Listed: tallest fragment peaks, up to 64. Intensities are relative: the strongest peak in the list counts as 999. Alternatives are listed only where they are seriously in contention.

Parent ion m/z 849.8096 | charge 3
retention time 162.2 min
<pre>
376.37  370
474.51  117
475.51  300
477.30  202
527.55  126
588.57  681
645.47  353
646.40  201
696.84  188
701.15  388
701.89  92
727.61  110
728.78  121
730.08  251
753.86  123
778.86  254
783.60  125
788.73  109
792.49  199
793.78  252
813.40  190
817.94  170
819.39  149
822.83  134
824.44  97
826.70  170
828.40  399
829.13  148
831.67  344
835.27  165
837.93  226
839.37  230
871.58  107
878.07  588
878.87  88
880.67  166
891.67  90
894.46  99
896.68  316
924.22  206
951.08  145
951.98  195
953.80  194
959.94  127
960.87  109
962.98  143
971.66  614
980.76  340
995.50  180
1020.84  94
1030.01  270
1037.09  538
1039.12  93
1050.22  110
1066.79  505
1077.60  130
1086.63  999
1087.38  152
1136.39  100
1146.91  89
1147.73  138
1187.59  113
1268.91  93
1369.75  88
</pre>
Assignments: 376.37 y1, 475.51 y2, 527.55 b3, 588.57 y3, 783.60 b5, 788.73 y5, 826.70 y13^2, 871.58 b14-H2O^2, 880.67 b14^2, 896.68 b6, 924.22 b15^2, 953.80 b7, 971.66 b16-H2O^2, 980.76 b16^2, 1037.09 b17^2, 1066.79 b8, 1086.63 b18^2, 1268.91 b10
Proposed sequence: (tmt)-AILQQLGLN(deam)STC(cam)DDSILVK(tmt) [probable]
Elemental formula: C105[13C]8H193N25[15N]2O36S; Error: +1.5 ppm; Matched intensity: 42%; Bond coverage: 11 of 18; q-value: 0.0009; Protein match: Hexokinase-1 (Hk1, P17710); Residues: 858-876

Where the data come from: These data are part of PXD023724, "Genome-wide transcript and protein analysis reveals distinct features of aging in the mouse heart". organism=Mus musculus. Experimental condition: strain: Diversity Outbred; material: heart; mixed in run: 10 mice of ages 6, 12 and 18 months, both sexes. Digestion enzyme: trypsin. Data were collected with CID fragmentation on Orbitrap Fusion. Fragment masses are of low resolution, good to about 0.5 m/z.